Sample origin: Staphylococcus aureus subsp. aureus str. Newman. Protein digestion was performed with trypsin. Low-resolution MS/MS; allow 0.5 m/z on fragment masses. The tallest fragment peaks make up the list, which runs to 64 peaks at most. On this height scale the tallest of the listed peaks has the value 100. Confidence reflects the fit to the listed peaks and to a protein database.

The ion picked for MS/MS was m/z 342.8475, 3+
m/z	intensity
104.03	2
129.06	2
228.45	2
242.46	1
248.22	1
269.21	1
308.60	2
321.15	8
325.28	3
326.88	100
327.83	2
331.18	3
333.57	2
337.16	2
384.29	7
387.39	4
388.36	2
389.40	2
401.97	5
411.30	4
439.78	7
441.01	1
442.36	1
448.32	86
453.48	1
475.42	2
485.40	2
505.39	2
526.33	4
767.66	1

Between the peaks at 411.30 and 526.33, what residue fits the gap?
The observed gap, 115.03, agrees with the residue mass of aspartate (D), 115.03.

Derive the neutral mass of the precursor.
Taking the proton mass 1.00728 off the m/z and then multiplying by 3 gives 1025.521 Da.

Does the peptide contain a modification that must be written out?
None.

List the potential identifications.
MKIQDYTK [99%]

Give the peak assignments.
129.06,y1-H2O
308.60,b5++
337.16,prec-H2O+++
384.29,y6++
411.30,y3
448.32,y7++
526.33,y4

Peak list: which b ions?
b5.

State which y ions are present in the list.
y3, y4, y6 and y7.

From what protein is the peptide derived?
Probable DNA-directed RNA polymerase subunit delta (rpoE, A6QIX2), residues 1 to 8.

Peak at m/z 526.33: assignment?
m/z 526.33, ion y4, the last 4 residues (DYTK), charge 1+.